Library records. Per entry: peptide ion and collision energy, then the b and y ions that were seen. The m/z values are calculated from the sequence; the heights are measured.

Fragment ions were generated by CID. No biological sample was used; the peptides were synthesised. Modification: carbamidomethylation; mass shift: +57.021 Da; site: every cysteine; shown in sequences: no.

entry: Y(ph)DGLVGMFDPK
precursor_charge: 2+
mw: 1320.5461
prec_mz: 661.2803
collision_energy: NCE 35
msms:
  244.166: 39  # y2
  319.154: 2  # y5++
  347.665: 2  # y6++
  359.064: 21  # b2
  397.199: 3  # y7++
  416.085: 15  # b3
  453.741: 5  # y8++
  506.261: 18  # y4
  529.169: 24  # b4
  628.238: 78  # b5
  637.301: 23  # y5
  685.259: 7  # b6
  694.323: 100  # y6
  793.391: 61  # y7
  816.300: 15  # b7
  906.475: 5  # y8
  963.368: 32  # b8
  1078.395: 75  # b9
  1175.448: 9  # b10

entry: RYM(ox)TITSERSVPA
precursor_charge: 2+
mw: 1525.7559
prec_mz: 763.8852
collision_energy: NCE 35
msms:
  529.309: 86  # y5
  530.785: 43  # y10++
  577.785: 100  # b9++
  604.303: 43  # y11++
  621.301: 57  # b10++
  658.352: 57  # y6
  670.835: 100  # b11++
  681.339: 14  # b5
  719.361: 71  # b12++
  745.384: 14  # y7
  959.516: 29  # y9
  998.461: 57  # b8

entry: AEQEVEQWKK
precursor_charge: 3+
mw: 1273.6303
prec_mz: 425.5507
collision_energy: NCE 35
msms:
  201.087: 21  # b2
  295.176: 2  # y4++
  329.146: 4  # b3
  359.698: 2  # y5++
  409.232: 6  # y6++
  458.188: 2  # b4
  461.287: 1  # y3
  473.753: 18  # y7++
  537.783: 100  # y8++
  557.257: 1  # b5
  589.346: 11  # y4
  602.304: 22  # y9++
  718.388: 1  # y5

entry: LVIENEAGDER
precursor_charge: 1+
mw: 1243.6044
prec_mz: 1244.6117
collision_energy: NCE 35
msms:
  419.188: 2  # y3
  455.286: 2  # b4
  476.210: 4  # y4
  547.247: 48  # y5
  569.329: 2  # b5
  676.290: 9  # y6
  698.372: 6  # b6
  769.409: 4  # b7
  790.333: 100  # y7
  826.430: 2  # b8
  919.375: 9  # y8
  941.457: 9  # b9
  1032.459: 9  # y9
  1070.500: 6  # b10
  1131.528: 6  # y10

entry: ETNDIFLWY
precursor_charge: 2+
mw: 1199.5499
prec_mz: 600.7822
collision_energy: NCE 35
msms:
  182.081: 11  # y1
  345.140: 1  # b3
  368.160: 18  # y2
  460.167: 2  # b4
  481.245: 32  # y3
  573.251: 82  # b5
  628.313: 100  # y4
  720.320: 37  # b6
  741.397: 1  # y5
  833.404: 27  # b7
  1019.483: 45  # b8
  1071.515: 19  # y8

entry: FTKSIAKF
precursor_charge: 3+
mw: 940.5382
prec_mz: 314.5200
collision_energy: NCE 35
msms:
  166.086: 14  # y1
  183.113: 4  # y3++
  189.113: 1  # b3++
  232.629: 4  # b4++
  239.655: 4  # y4++
  249.123: 6  # b2
  283.171: 4  # y5++
  289.171: 5  # b5++
  294.181: 6  # y2
  347.218: 18  # y6++
  365.218: 51  # y3
  377.218: 6  # b3
  388.737: 12  # b7++
  397.742: 100  # y7++
  464.250: 4  # b4
  478.302: 4  # y4
  565.334: 5  # y5

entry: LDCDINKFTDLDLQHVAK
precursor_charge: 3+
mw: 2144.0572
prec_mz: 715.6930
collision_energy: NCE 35
msms:
  218.150: 6  # y2
  229.118: 7  # b2
  317.218: 13  # y3
  348.214: 18  # y6++
  389.149: 5  # b3
  405.727: 17  # y7++
  430.203: 10  # b7++
  454.277: 36  # y4
  462.269: 31  # y8++
  503.737: 27  # b8++
  504.176: 5  # b4
  519.783: 14  # y9++
  554.261: 21  # b9++
  570.306: 40  # y10++
  582.336: 40  # y5
  611.774: 26  # b10++
  617.260: 17  # b5
  643.841: 37  # y11++
  668.316: 25  # b11++
  695.420: 90  # y6
  707.888: 8  # y12++
  725.830: 12  # b12++
  731.303: 14  # b6
  764.910: 9  # y13++
  782.372: 9  # b13++
  810.447: 100  # y7
  821.452: 16  # y14++
  846.401: 9  # b14++
  859.398: 63  # b7
  914.930: 61  # b15++
  923.531: 46  # y8
  958.980: 18  # y16++
  964.465: 62  # b16++
  999.983: 38  # b17++
  1006.466: 36  # b8
  1016.494: 6  # y17++
  1038.558: 58  # y9
  1107.514: 13  # b9
  1139.605: 35  # y10
  1222.541: 37  # b10
  1286.674: 6  # y11
  1335.625: 3  # b11
  1450.652: 10  # b12
  1691.795: 6  # b14

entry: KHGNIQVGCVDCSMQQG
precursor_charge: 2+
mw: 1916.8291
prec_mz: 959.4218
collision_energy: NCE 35
msms:
  332.156: 2  # y3
  550.229: 14  # y5
  604.796: 2  # b11++
  678.368: 16  # b6
  684.811: 6  # b12++
  710.260: 14  # y6
  728.327: 4  # b13++
  777.437: 43  # b7
  793.847: 10  # b14++
  825.287: 6  # y7
  834.458: 8  # b8
  857.877: 43  # b15++
  895.374: 18  # y16++
  921.906: 100  # b16++
  924.355: 10  # y8
  994.489: 10  # b9
  1084.386: 4  # y9
  1093.557: 24  # b10
  1141.407: 27  # y10
  1208.584: 41  # b11
  1240.475: 16  # y11
  1368.534: 20  # y12
  1455.647: 8  # b13
  1481.618: 2  # y13
  1586.687: 20  # b14
  1652.682: 12  # y15
  1714.746: 4  # b15

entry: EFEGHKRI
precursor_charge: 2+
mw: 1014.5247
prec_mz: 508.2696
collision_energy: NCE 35
msms:
  277.118: 9  # b2
  288.203: 19  # y2
  305.693: 22  # y5++
  370.214: 16  # y6++
  406.161: 3  # b3
  416.298: 21  # y3
  442.722: 100  # b7++
  443.748: 49  # y7++
  463.182: 1  # b4
  553.357: 9  # y4
  600.241: 5  # b5
  610.378: 29  # y5
  728.336: 6  # b6
  739.421: 15  # y6
  884.437: 1  # b7

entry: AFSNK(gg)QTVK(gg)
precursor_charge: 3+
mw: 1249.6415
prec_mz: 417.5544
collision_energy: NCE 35
msms:
  180.616: 1  # y2++
  219.113: 26  # b2
  231.140: 6  # y3++
  261.156: 38  # y1
  295.169: 3  # y4++
  306.145: 4  # b3
  331.666: 5  # b5++
  360.224: 32  # y2
  395.696: 24  # b6++
  420.188: 1  # b4
  446.220: 16  # b7++
  461.272: 27  # y3
  473.259: 10  # y6++
  495.754: 11  # b8++
  516.775: 100  # y7++
  589.330: 6  # y4
  590.309: 3  # y8++
  662.326: 3  # b5
  790.384: 3  # b6
  831.468: 2  # y5

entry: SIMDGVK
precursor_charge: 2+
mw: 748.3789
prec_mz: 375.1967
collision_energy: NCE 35
msms:
  201.123: 28  # b2
  303.203: 1  # y3
  418.230: 3  # y4
  549.270: 100  # y5

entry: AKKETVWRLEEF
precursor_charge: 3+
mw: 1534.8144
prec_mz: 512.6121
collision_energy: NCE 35
msms:
  166.086: 7  # y1
  295.129: 1  # y2
  329.200: 5  # b6++
  422.240: 1  # b7++
  440.222: 2  # y6++
  457.277: 16  # b4
  500.290: 7  # b8++
  556.832: 5  # b9++
  558.325: 1  # b5
  621.354: 30  # b10++
  657.393: 3  # b6
  668.848: 7  # y10++
  685.875: 100  # b11++
  693.357: 2  # y5
  879.436: 6  # y6

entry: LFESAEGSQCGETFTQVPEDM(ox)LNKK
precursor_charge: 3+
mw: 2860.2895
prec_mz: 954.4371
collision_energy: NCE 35
msms:
  382.702: 2  # y6++
  390.202: 4  # b3
  477.234: 2  # b4
  495.750: 29  # y8++
  545.284: 7  # y9++
  548.271: 5  # b5
  609.313: 2  # y10++
  649.370: 8  # y5
  659.837: 11  # y11++
  677.314: 11  # b6
  733.371: 7  # y12++
  734.336: 4  # b7
  764.397: 4  # y6
  783.895: 11  # y13++
  821.368: 4  # b8
  848.417: 5  # y14++
  876.927: 18  # y15++
  893.440: 4  # y7
  990.492: 23  # y8
  1020.972: 14  # y17++
  1064.488: 24  # y18++
  1089.561: 3  # y9
  1092.999: 100  # y19++
  1109.457: 3  # b10
  1157.520: 72  # y20++
  1166.478: 2  # b11
  1193.038: 29  # y21++
  1217.620: 1  # y10
  1295.521: 2  # b12
  1301.076: 43  # y23++
  1318.667: 2  # y11
  1374.610: 3  # y24++
  1396.568: 3  # b13
  1543.637: 2  # b14
  1772.743: 2  # b16
  1871.812: 5  # b17

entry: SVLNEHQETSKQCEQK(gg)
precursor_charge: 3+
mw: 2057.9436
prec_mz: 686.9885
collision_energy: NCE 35
msms:
  261.156: 16  # y1
  300.192: 3  # b3
  339.647: 3  # y4++
  340.672: 1  # b6++
  389.214: 4  # y2
  404.701: 3  # b7++
  414.235: 1  # b4
  467.724: 3  # y6++
  469.222: 3  # b8++
  511.240: 2  # y7++
  518.257: 2  # y3
  519.746: 2  # b9++
  543.277: 1  # b5
  561.764: 8  # y8++
  563.262: 2  # b10++
  626.285: 11  # y9++
  627.310: 8  # b11++
  678.288: 36  # y4
  680.336: 2  # b6
  758.844: 18  # y11++
  771.354: 9  # b13++
  806.346: 9  # y5
  808.395: 2  # b7
  823.365: 16  # y12++
  835.876: 15  # b14++
  880.387: 50  # y13++
  899.905: 59  # b15++
  934.441: 2  # y6
  936.929: 55  # y14++
  937.437: 100  # b8
  1021.473: 4  # y7
  1038.485: 4  # b9
  1122.521: 1  # y8
  1125.517: 4  # b10
  1253.612: 2  # b11